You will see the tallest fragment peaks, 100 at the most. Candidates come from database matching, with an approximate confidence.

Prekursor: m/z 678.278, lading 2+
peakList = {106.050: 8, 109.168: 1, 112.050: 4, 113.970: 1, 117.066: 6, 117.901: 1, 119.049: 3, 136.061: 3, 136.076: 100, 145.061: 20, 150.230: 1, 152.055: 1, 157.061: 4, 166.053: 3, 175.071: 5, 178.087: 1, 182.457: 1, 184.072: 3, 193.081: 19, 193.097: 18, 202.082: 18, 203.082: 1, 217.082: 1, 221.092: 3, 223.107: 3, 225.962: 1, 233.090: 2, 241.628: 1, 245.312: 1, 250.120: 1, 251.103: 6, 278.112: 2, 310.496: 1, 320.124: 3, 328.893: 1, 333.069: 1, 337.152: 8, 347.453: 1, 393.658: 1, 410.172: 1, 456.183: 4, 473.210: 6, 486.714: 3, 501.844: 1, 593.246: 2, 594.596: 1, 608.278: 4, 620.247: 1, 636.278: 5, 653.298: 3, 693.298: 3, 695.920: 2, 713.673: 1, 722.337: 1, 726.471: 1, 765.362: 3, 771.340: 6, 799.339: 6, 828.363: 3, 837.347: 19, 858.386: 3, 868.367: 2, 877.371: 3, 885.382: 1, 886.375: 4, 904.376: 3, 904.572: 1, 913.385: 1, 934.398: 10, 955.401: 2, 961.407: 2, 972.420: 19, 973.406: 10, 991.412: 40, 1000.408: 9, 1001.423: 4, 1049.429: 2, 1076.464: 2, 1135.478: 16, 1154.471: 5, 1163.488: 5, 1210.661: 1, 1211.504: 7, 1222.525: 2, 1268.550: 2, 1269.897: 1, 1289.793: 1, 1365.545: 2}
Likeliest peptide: SGGYGGSRDYYSS
Assignment confidence: confident, 99%
Alternative assignments: none close
Monoisotopic mass: 1354.5426 Da
Matched intensity: 70%
Backbone bonds with an ion: 9 of 12
Protein: Cold-inducible RNA-binding protein (CIRBP, Q14011)
Residues: 132-144
Precursor neutral mass: 1354.541 Da
Residues the ladder does not order: S1-G2, S7-D9
Identified fragments: {"106.050": "y1", "117.066": "a2", "136.076": "Imm-Y", "145.061": "b2", "175.071": "y2-H2O", "184.072": "b3-H2O", "193.081": "y2", "193.097": "int. GY-CO", "202.082": "b3", "221.092": "int. GY", "223.107": "int. YS-CO", "251.103": "int. YS", "278.112": "int. GGY", "410.172": "b9-H2O^2", "837.347": "b9", "877.371": "y7", "934.398": "y8", "972.420": "a10", "973.406": "y9-H2O", "991.412": "y9", "1000.408": "b10", "1135.478": "a11", "1154.471": "y10", "1163.488": "b11", "1211.504": "y11"}

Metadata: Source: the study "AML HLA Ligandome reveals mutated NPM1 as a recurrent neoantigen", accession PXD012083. Taxonomy: Homo sapiens. Experimental condition: material: peripheral blood mononuclear cells; clinical group: acute myeloid leukemia; extract: HLA-bound peptides (immunoprecipitation). Enzyme: none (no digestion step). MS2 fragmentation method: HCD.